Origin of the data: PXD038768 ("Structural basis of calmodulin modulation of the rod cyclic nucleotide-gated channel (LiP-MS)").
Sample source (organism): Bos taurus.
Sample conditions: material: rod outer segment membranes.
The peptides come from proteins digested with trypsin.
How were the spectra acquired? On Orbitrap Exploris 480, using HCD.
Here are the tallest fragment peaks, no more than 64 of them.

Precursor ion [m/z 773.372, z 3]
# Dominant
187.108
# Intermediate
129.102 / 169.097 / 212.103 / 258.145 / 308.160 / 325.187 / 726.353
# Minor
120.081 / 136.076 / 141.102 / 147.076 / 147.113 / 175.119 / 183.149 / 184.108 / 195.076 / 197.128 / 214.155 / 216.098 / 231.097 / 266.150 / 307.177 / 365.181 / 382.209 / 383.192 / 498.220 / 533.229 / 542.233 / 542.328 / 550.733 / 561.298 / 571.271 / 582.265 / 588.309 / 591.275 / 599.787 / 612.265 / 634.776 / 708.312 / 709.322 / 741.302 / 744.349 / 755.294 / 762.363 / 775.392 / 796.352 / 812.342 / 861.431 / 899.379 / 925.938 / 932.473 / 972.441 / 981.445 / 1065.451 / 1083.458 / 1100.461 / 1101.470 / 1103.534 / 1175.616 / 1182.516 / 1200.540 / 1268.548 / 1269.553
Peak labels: y2-H2O = 169.097, a2 = 184.108, y2 = 187.108, b2-NH3 = 195.076, b2 = 212.103, int(SQ) = 216.098, int(TE) = 231.097, y3 = 258.145, b3-H2O = 307.177, b3-NH3 = 308.160, b3 = 325.187, b4-NH3 = 365.181, b4 = 382.209, int(PLGD) = 383.192, int(PLGDD) = 498.220, b6 = 612.265, b7 = 741.302, b8 = 812.342, b9 = 899.379, b19-H2O++ = 972.441, b19++ = 981.445, b11-H2O = 1083.458, b11 = 1101.470, b12 = 1200.540, b13-H2O = 1269.553
Sequence: NPLGDDEASTTVSKTETSQVAPA
P(correct): 99%
Mods: none
Elemental formula: C95H156N26O41
Calculated monoisotopic mass: 2317.0921 Da
Share of listed intensity explained: 62%
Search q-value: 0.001
Observed mass: 2317.094 Da